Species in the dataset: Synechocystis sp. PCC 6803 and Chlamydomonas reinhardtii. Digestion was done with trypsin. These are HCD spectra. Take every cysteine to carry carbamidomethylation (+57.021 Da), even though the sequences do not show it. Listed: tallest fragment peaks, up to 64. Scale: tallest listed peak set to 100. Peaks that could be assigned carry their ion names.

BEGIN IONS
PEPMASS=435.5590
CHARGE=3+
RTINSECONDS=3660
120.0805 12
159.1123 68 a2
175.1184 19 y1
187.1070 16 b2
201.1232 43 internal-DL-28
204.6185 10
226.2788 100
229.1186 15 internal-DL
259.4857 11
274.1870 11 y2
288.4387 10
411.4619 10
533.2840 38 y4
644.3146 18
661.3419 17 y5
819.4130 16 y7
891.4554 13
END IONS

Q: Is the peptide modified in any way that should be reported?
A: No modification to report.

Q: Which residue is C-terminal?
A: Arginine, i.e. R.

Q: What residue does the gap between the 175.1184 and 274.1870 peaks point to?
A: The match is valine (V): gap 99.0686, residue mass 99.0684.

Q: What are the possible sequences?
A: SVDLASAQCVVR
P(correct): 0.99
Other possibilities: n/a

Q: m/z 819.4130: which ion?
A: The ion at m/z 819.4130 is y7, corresponding to the last 7 residues (SAQCVVR), charge 1+.

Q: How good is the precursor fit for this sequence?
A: The theoretical value, m/z 435.5591, yields a relative error of -0.2 ppm.

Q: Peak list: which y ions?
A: y1, y2, y4, y5 and y7.

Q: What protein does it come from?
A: TROVE domain-containing protein (CHLRE_17g726850v5, A0A2K3CQP7, Chlamydomonas reinhardtii), residues 71 to 82 (shared; other genes: 1).